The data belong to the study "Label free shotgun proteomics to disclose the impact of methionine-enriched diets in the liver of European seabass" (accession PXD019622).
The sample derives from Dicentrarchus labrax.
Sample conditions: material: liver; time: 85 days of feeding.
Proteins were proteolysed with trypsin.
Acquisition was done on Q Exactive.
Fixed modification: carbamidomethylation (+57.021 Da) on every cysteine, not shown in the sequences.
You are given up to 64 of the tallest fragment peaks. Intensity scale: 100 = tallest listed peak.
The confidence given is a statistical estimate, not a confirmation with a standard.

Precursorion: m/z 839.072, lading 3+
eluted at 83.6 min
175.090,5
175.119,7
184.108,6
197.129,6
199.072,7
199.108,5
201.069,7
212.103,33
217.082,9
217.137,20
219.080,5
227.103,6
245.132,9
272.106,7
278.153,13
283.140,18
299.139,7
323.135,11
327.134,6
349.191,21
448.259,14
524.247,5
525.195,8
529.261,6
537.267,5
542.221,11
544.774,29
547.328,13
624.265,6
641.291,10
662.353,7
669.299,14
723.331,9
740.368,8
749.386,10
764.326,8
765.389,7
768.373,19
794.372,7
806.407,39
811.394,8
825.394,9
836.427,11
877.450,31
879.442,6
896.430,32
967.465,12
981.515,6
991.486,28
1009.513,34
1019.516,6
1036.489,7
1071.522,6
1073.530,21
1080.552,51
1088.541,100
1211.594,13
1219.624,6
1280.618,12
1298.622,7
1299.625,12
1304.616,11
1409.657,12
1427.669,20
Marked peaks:
m/z 278.153: y2
m/z 349.191: y3
m/z 448.259: y4
m/z 547.328: y5
m/z 662.353: y6
m/z 749.386: y7
m/z 806.407: y8
m/z 877.450: y9
m/z 991.486: y10
m/z 1088.541: y11
m/z 544.774: y11(2+)
m/z 1304.616: y13
m/z 245.132: b2
m/z 669.299: b6
m/z 768.373: b7
m/z 825.394: b8
m/z 896.430: b9
m/z 1009.513: b10
m/z 1080.552: b11
m/z 1211.594: b12
m/z 1298.622: b13
m/z 1427.669: b14
m/z 1071.522: y11-17
m/z 1280.618: b13-18
m/z 1409.657: b14-18
m/z 217.137: a2
m/z 981.515: a10
m/z 184.108: int. PN-28
m/z 199.072: int. SE-18
m/z 199.108: int. EP-28
m/z 201.069: int. MS-18
m/z 212.103: int. PN
m/z 217.082: int. SE
m/z 219.080: int. MS
m/z 227.103: int. EP
m/z 283.140: int. PNA
m/z 542.221: int. PNAGSD
Proposed sequence: LMTGEHVGALAMSEPNAGSDVVAMK - confident, 99%
Modified residues: none | Calculated monoisotopic mass: 2514.1917 Da | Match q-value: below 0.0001 | From protein: Isovaleryl-CoA dehydrogenase, mitochondrial (ivd, A0A8C4HXF0) | Organism: Dicentrarchus labrax